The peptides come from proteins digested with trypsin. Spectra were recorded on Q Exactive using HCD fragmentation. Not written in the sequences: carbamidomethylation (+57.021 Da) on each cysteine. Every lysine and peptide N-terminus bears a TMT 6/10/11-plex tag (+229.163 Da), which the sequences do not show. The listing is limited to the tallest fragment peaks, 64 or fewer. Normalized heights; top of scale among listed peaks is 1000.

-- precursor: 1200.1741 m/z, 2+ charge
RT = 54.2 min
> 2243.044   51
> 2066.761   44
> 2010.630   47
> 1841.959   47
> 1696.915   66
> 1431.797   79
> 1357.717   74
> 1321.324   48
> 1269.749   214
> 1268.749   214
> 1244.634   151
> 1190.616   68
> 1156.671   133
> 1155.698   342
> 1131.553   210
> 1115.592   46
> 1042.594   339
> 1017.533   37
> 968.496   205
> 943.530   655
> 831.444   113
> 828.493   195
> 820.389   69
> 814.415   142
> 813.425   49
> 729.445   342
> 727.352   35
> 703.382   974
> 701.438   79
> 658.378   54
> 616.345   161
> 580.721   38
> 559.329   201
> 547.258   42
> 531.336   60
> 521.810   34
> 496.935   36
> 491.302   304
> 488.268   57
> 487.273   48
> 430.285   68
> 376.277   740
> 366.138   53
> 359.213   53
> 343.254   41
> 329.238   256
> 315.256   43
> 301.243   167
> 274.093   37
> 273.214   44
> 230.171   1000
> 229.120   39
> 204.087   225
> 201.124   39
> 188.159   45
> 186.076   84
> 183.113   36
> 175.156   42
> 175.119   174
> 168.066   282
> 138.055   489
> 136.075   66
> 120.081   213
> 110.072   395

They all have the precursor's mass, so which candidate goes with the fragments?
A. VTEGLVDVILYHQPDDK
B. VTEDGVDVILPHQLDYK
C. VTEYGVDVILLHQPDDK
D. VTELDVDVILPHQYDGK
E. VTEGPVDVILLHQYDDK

Pick A, VTEGLVDVILYHQPDDK.

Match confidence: probable
Peak labels: 110.072 (H immonium) | 136.075 (Y immonium) | 230.171 (tag ion) | 301.243 (a1+) | 329.238 (b1+) | 376.277 (y1+) | 430.285 (b2+) | 491.302 (y2+) | 531.336 (a3+) | 559.329 (b3+) | 616.345 (b4+) | 701.438 (a5+) | 703.382 (y4+) | 729.445 (b5+) | 813.425 (y5-H2O+) | 814.415 (y5-NH3+) | 828.493 (b6+) | 831.444 (y5+) | 943.530 (b7+) | 968.496 (y6+) | 1042.594 (b8+) | 1131.553 (y7+) | 1155.698 (b9+) | 1244.634 (y8+) | 1268.749 (b10+) | 1269.749 (b10+ iso1) | 1357.717 (y9+) | 1696.915 (b13+)